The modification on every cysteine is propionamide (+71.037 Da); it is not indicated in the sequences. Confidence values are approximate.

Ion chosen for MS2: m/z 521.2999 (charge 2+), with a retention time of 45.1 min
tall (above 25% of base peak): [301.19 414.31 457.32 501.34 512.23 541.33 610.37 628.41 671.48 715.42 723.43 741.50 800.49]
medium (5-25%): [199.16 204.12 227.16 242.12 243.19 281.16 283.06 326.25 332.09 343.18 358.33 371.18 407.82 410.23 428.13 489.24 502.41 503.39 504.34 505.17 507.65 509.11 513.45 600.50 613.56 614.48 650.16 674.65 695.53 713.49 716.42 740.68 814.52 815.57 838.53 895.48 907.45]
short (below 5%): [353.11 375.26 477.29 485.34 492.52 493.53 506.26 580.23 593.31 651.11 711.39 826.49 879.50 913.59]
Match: GALEGLSLPGK
Conf.: confident
PTMs: none | Precursor mass error: -1.3 ppm | Matched intensity: 68% | Residues the ladder does not order: G1-A2
Peak labels: y2 (204.12), b3 (242.12), y3 (301.19), a4 (343.18), b4 (371.18), b5-H2O (410.23), y4 (414.31), b5 (428.13), y9²⁺ (457.32), y5 (501.34), y5+i (502.41), precursor-H2O²⁺ (512.23), b6 (541.33), b7-H2O (610.37), y6 (614.48), b7 (628.41), y7 (671.48), a8 (713.49), b8-H2O (723.43), b8 (741.50), y8 (800.49), b9 (838.53), b10 (895.48), y9 (913.59)

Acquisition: Metaproteomics of a methanogenic limonene-degrading enrichment culture containing Methanosaeta and the Omnitrophica (OP3) epibiont Candidatus Velamenicoccus archaeovorus, to study its predatory metabolism. Two replicate cultures were split by differential centrifugation into three cell fractions (10kS cells, 100S aggregates, 100S cells), each separated by SDS-PAGE into 10 gel slices. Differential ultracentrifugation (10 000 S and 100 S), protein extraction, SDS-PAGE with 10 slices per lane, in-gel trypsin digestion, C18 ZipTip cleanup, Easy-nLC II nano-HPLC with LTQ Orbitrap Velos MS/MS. Recorded for this sample: run type: fraction series; organism: Methanosaeta and Candidatus Velamenicoccus archaeovorus (enrichment culture); material: cells; medium: methanogenic medium with limonene as carbon source; extract: 10 000 S pellet (10kS cells); fraction: gel slice 02. Digestion enzyme: trypsin. Acquired on LTQ Orbitrap Velos with CID. MS2 resolution: low (0.5 m/z tolerance).